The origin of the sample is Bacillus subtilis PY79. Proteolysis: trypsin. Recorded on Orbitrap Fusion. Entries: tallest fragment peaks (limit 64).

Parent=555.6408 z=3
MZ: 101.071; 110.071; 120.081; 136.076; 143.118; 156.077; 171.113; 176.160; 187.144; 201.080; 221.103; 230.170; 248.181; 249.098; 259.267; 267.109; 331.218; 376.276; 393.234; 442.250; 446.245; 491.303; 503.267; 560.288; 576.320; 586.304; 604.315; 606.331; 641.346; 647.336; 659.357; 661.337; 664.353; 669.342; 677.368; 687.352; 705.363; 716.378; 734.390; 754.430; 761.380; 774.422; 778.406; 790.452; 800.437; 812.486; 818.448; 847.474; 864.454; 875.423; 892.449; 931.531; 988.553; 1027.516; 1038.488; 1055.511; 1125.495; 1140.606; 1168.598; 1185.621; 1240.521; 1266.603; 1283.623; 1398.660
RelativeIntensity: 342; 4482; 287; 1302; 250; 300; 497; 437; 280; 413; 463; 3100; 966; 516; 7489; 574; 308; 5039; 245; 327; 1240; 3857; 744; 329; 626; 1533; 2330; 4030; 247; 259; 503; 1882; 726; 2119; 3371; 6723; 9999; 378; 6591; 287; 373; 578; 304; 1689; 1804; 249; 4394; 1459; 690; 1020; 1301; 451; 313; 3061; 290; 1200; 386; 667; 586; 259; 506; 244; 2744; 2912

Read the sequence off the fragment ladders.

The precursor has m/z 555.6408 and charge 3+, which gives a neutral mass of 1663.901 Da.

y ladder from the C-terminus, baseline water + proton = 19.018:
y1 376.276: +357.258 = K(+229.16)
y2 491.303: +115.027 = D
y3 606.331: +115.028 = D
y4 677.368: +71.037 = A
y5 734.390: +57.022 = G
y6 847.474: +113.084 = L/I
Last y ion to whole peptide (MH+): 817.43 = a gap that this step does not resolve

b series (read from the N-terminus; start 1.007, a proton):
b1 331.218: +330.211 = T with the terminal +229.16
b2 446.245: +115.027 = D
b3 503.267: +57.022 = G
b4 604.315: +101.048 = T
b5 705.363: +101.048 = T
b6 818.448: +113.085 = L/I
b7 931.531: +113.083 = L/I
b8 988.553: +57.022 = G

The matched peptide reads [+229.1629]-TDGTTILGADDK[+229.1629] and has a calculated mass of 1663.903 Da. The mass differences alone cannot distinguish L from I.

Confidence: 0.99
Labelled peaks: {"143.118": "internal LG-CO", "171.113": "internal LG", "230.170": "cleaved tag", "331.218": "b(1)", "376.276": "y(1)", "446.245": "b(2)", "491.303": "y(2)", "503.267": "b(3)", "576.320": "a(4)", "586.304": "b(4)-H2O", "604.315": "b(4)", "606.331": "y(3)", "659.357": "y(4)-H2O", "677.368": "y(4)", "687.352": "b(5)-H2O", "705.363": "b(5)", "716.378": "y(5)-H2O", "734.390": "y(5)", "790.452": "a(6)", "800.437": "b(6)-H2O", "818.448": "b(6)", "847.474": "y(6)", "931.531": "b(7)", "988.553": "b(8)"}